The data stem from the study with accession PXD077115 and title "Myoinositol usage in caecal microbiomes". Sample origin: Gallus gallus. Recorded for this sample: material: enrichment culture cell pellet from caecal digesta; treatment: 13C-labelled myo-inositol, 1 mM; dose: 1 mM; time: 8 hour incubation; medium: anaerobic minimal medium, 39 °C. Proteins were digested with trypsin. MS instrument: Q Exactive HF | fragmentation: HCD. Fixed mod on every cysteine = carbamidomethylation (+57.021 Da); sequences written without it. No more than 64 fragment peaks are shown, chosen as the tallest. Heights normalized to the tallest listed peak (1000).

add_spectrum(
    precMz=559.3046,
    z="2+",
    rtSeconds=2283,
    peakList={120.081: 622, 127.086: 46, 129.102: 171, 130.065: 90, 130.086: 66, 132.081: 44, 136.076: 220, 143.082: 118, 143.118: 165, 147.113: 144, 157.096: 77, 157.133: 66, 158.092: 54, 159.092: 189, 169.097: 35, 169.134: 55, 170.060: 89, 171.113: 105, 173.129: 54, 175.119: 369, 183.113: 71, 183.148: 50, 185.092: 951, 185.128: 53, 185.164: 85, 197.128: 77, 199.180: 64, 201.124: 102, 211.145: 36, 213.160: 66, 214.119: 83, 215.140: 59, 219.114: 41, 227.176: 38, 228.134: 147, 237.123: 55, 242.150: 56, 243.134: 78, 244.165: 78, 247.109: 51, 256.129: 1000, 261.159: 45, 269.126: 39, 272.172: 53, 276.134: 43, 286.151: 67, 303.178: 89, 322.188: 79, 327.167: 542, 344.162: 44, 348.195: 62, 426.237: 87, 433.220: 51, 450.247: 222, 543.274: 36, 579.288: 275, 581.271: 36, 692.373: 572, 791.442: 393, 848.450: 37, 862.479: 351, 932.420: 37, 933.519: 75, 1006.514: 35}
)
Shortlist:
- (ac)-AAAAVLEFQR - 0.99
Modifications: acetylation on the N-terminus
Elemental formula: C50H80N14O15
Theoretical neutral mass: 1116.5928 Da
Mass error: +1.7 ppm
Explained intensity: 73%
Bond coverage: 8 of 9
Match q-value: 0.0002
Source protein: Proteasome 26S subunit, non-ATPase 11 (PSMD11, A0A8V0ZZV1)
Taxon: Gallus gallus
Neutral mass: 1116.595 Da
Order not fixed by the main ion series: A1-A2
Ions assigned: 120.081 (imm F); 143.082 (int. AA); 143.118 (int. AV-28); 157.096 (a(2)); 158.092 (y(1)-17); 171.113 (int. AV); 175.119 (y(1)); 185.092 (b(2)); 185.164 (int. VL-28); 213.160 (int. VL); 214.119 (int. AAA); 215.140 (int. LE-28); 228.134 (a(3)); 242.150 (int. AAV); 243.134 (int. LE); 256.129 (b(3)); 276.134 (int. FQ); 286.151 (y(2)-17); 303.178 (y(2)); 327.167 (b(4)); 426.237 (b(5)); 433.220 (y(3)-17); 450.247 (y(3)); 579.288 (y(4)); 692.373 (y(5)); 791.442 (y(6)); 862.479 (y(7)); 933.519 (y(8))